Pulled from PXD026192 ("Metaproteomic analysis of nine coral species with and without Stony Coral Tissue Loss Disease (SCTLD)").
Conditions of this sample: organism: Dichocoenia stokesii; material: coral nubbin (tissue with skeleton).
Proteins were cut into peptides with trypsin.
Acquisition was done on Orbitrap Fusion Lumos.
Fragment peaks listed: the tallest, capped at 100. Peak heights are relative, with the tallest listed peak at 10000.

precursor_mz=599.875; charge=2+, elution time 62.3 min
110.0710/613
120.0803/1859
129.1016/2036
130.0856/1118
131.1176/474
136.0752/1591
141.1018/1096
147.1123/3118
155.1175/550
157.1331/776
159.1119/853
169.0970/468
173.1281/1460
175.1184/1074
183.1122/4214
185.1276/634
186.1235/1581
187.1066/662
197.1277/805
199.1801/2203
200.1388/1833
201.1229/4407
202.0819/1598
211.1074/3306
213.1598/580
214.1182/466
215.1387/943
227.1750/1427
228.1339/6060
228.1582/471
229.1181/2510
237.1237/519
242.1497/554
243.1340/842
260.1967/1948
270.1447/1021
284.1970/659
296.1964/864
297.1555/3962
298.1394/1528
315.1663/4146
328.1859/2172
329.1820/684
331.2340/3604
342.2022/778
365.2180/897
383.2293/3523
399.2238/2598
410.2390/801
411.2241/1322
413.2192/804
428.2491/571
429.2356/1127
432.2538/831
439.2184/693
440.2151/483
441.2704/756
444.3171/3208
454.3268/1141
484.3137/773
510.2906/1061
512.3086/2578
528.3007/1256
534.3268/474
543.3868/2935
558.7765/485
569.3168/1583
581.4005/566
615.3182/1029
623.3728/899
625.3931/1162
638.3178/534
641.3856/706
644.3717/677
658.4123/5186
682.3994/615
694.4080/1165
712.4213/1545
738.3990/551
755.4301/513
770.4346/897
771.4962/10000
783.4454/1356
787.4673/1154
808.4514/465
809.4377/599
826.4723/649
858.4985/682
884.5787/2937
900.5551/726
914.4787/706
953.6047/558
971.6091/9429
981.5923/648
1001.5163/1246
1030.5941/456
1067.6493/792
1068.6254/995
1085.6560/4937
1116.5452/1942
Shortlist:
- INSLLDVLAIK (confidence 0.95)
PTMs: none; Monoisotopic mass: 1197.7333 Da; Backbone bonds with an ion: 10 of 10; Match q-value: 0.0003
Identified fragments:
129.1016: y(1)-H2O
130.0856: y(1)-NH3
147.1123: y(1)
157.1331: internal-LA-CO
173.1281: internal-SL-CO
183.1122: internal-SL-H2O
185.1276: internal-LA
199.1801: internal-LL-CO
200.1388: a(2)
201.1229: internal-SL
202.0819: internal-NS
211.1074: b(2)-NH3
213.1598: internal-VL
227.1750: internal-LL
228.1339: b(2)
229.1181: internal-LD
260.1967: y(2)
284.1970: internal-VLA
297.1555: b(3)-H2O
298.1394: b(3)-NH3
315.1663: b(3)
328.1859: internal-LDV
331.2340: y(3)
342.2022: internal-LLD
399.2238: internal-DVLA
410.2390: b(4)-H2O
411.2241: b(4)-NH3
428.2491: b(4)
429.2356: internal-SLLD
441.2704: internal-LLDV
444.3171: y(4)
534.3268: y(10)-H2O 2+
543.3868: y(5)
641.3856: y(6)-NH3
658.4123: y(6)
738.3990: b(7)-NH3
755.4301: b(7)
771.4962: y(7)
884.5787: y(8)
953.6047: y(9)-H2O
971.6091: y(9)
1067.6493: y(10)-H2O
1068.6254: y(10)-NH3
1085.6560: y(10)